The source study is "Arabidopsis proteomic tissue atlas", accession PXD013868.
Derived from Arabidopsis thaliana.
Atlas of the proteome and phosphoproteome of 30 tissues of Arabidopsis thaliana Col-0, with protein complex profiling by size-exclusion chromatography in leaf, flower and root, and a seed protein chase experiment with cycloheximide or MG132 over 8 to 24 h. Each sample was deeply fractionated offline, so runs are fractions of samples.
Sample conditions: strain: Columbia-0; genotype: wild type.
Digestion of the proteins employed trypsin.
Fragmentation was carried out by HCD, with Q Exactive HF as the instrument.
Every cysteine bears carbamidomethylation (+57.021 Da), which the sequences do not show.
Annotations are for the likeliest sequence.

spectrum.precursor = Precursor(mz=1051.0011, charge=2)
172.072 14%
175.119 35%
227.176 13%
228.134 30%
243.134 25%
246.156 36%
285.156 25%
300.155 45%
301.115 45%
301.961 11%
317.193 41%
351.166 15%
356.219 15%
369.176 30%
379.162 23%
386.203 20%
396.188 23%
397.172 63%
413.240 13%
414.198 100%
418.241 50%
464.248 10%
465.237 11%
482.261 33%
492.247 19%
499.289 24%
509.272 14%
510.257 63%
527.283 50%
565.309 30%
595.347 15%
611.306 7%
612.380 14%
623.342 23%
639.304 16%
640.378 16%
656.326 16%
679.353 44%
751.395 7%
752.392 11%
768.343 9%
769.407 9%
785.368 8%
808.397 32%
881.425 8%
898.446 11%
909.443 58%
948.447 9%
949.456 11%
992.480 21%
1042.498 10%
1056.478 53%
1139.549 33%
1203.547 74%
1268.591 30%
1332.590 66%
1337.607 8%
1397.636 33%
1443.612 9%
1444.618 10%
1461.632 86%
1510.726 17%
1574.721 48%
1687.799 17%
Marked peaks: 175.119: y1, 246.156: y2, 317.193: y3, 418.241: y4, 565.309: y5, 679.353: y6, 808.397: y7, 909.443: y8, 1056.478: y9, 1203.547: y10, 1332.590: y11, 1461.632: y12, 1574.721: y13, 1687.799: y14, 228.134: b2, 285.156: b3, 414.198: b4, 527.283: b5, 769.407: b7, 898.446: b8, 992.480: y9-CH4SO, 1139.549: y10-CH4SO, 1268.591: y11-CH4SO, 1397.636: y12-CH4SO, 1443.612: y12-H2O, 1444.618: y12-NH3, 1510.726: y13-CH4SO, 396.188: b4-H2O, 397.172: b4-NH3, 509.272: b5-H2O, 510.257: b5-NH3, 623.342: b6-NH3, 751.395: b7-H2O, 881.425: b8-NH3, 386.203: a4, 499.289: a5, 172.072: internal NG, 227.176: internal LL, 243.134: internal EL, 300.155: internal GEL, 301.115: internal NGE, 356.219: internal ELL, 413.240: internal GELL
Top candidate: LNGELLEEFM(ox)TENFTAAR
Estimated probability: 95%
Formula: C91H141N23O32S
Calculated monoisotopic mass: 2099.9834 Da
Neutral mass: 2099.988 Da